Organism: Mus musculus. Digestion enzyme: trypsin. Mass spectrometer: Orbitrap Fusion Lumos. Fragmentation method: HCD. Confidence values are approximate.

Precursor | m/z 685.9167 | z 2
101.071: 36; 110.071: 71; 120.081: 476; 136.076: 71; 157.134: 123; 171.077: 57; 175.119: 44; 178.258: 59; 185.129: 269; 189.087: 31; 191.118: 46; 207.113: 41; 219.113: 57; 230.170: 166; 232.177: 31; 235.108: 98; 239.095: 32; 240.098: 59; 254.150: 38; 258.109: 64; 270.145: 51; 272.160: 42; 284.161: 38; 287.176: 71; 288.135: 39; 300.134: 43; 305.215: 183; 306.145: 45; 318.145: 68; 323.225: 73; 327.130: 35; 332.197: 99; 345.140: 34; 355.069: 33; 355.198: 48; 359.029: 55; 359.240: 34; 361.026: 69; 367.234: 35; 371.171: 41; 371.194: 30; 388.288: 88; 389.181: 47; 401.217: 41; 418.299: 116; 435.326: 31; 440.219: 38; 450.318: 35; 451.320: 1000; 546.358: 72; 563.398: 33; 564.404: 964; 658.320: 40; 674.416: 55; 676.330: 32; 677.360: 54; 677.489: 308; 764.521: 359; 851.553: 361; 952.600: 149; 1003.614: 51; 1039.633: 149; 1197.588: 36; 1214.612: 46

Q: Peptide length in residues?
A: It contains 10 residues.

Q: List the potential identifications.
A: IAFSTSSLLK[+304.2071]
P(correct): 99%

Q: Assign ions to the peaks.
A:
y1	451.320
y2	564.404
imm F	120.081
y5	851.553
y4	764.521
y3	677.489
b2	185.129
intact tag	305.215
y6	952.600
y7	1039.633
a2	157.134
b3	332.197
internal-FS	235.108
internal-ST-H2O	171.077
internal-AF	219.113
internal-AF-CO	191.118
internal-AFS	306.145
internal-FS-CO	207.113
b4-H2O	401.217
internal-AFS-H2O	288.135
b7-H2O	676.330
internal-ST	189.087